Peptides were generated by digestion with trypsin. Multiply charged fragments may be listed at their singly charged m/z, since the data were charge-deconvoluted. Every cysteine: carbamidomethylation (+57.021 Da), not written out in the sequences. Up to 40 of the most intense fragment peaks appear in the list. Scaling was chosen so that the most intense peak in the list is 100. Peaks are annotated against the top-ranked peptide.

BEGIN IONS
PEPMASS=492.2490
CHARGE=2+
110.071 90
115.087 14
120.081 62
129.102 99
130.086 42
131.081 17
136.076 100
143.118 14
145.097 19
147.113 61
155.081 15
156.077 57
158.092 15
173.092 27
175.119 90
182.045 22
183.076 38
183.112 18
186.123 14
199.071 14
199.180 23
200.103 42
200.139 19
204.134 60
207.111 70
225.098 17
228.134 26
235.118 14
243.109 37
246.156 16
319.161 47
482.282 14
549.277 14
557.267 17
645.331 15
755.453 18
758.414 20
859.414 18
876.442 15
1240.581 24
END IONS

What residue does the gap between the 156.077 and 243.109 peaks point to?
A difference of 87.032 is observed; it matches serine (S), residue mass 87.032.

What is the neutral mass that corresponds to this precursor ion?
Using (m/z − 1.00728) × 2, the mass is 982.483 Da.

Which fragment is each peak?
156.077: y1 +H
243.109: y2 +S
557.267: y5 +SNL
200.103: b2 +AQ
225.098: y2-H2O
183.076: b2-NH3
110.071: imm(H)

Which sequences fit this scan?
AQNLSNLSH
Confidence in the match: almost certain

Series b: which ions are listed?
b2.

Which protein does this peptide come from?
Ubiquitin conjugation factor E4 A (SFRICE_002648, A0A2H1UZW1, Spodoptera frugiperda), residues 801 to 809 (shared; other genes: 1).